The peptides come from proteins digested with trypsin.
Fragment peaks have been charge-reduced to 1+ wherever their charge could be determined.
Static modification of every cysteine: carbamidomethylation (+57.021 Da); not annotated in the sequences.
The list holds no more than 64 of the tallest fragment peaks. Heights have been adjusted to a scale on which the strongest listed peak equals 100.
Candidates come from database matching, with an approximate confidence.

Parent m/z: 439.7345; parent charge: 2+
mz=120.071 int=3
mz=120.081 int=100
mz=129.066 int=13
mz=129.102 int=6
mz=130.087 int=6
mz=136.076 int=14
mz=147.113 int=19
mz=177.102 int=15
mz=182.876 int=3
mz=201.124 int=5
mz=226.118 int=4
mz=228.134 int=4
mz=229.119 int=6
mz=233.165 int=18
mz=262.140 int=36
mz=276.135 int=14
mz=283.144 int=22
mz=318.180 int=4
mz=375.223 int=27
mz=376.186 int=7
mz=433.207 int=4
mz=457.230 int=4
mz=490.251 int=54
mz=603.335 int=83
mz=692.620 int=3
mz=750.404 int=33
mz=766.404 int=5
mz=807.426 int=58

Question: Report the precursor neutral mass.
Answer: Subtract 1.00728 from the m/z and multiply the result by 2: 877.454 Da.

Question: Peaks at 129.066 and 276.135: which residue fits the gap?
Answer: The step is 147.069; phenylalanine (F) has residue mass 147.068 and matches it.

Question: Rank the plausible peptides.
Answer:
  AGFLDLDK (confident)

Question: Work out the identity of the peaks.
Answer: {"120.081": "Imm-F", "129.066": "b2", "129.102": "y1-H2O", "130.087": "y1-NH3", "147.113": "y1", "201.124": "LD-CO internal", "229.119": "LD internal", "262.140": "y2", "276.135": "b3", "318.180": "GFL internal", "375.223": "y3", "376.186": "FLD internal", "433.207": "GFLD internal", "457.230": "LDLD internal", "490.251": "y4", "603.335": "y5", "750.404": "y6", "807.426": "y7"}